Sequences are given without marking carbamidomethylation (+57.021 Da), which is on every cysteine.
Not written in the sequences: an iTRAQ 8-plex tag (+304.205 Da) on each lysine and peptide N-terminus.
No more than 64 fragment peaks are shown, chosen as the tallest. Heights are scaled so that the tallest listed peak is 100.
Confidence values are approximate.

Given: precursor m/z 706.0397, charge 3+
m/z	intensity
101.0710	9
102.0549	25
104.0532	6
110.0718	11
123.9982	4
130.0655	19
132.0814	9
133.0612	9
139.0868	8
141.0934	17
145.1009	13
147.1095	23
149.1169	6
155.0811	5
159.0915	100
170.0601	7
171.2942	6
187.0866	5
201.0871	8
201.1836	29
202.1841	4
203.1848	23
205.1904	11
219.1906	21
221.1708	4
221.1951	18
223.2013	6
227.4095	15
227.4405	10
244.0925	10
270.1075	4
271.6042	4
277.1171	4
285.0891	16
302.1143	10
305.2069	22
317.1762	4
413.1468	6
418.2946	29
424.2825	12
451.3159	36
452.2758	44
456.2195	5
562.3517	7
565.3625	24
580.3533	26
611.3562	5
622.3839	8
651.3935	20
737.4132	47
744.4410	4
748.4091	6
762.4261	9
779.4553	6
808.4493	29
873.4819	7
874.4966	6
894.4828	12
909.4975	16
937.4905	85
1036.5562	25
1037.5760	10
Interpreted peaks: Q immonium at 101.0710, E immonium at 102.0549, W immonium at 159.0915, int. AE at 201.0871, int. DQ at 244.0925, int. WD at 302.1143, a1 at 424.2825, y1 at 451.3159, b1 at 452.2758, y2-H2O at 562.3517, b2 at 565.3625, y2 at 580.3533, b3 at 622.3839, y3 at 651.3935, b4 at 737.4132, y4-NH3 at 762.4261, y4 at 779.4553, b5 at 808.4493, y5 at 894.4828, a6 at 909.4975, b6 at 937.4905, b7 at 1036.5562
Hits: {"FLGDAEVWDQAEK": "almost certain, 99%"}
Modified residues: only the fixed ones | Molecular formula: C82[13C]14H146N22[15N]2O29 | Intensity explained: 57% | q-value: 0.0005 | Observed mass: 2115.097 Da

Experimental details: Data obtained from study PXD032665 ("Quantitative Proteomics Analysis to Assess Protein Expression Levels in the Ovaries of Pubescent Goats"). The sample originates from Capra hircus. Recorded for this sample: strain: Anhui white goat; material: ovary; itraq mix: prepubertal and pubertal ovaries. Cleavage enzyme: trypsin. Spectra were acquired on Q Exactive HF.